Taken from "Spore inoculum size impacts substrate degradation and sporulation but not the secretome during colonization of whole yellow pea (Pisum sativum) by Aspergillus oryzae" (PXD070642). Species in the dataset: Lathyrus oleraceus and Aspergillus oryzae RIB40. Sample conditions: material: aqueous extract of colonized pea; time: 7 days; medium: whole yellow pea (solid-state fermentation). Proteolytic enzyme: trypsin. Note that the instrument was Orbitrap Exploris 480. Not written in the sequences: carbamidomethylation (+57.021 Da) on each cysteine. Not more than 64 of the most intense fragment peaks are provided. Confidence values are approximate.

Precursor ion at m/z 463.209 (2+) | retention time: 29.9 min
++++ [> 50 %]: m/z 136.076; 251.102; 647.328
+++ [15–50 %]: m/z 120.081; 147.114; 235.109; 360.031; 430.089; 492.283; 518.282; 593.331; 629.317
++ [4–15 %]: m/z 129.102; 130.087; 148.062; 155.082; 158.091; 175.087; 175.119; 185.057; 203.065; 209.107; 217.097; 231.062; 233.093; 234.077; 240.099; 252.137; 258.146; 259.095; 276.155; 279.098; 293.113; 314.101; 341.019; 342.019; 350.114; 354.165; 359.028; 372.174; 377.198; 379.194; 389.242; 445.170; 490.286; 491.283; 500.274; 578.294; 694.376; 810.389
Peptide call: DYEEIEK [0.99]
Mods: none; Chemical formula: C40H60N8O17; Theoretical neutral mass: 924.4076 Da; Bonds covered: 6 of 6; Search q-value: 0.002
Peak assignments: 147.114 is y1, 276.155 is y2, 389.242 is y3, 518.282 is y4, 647.328 is y5, 810.389 is y6, 279.098 is b2, 129.102 is y1-H2O, 130.087 is y1-NH3, 258.146 is y2-H2O, 500.274 is y4-H2O, 629.317 is y5-H2O, 251.102 is a2, 259.095 is EE internal, 293.113 is YE internal, 354.165 is EEI-H2O internal, 372.174 is EEI internal, 136.076 is immonium Y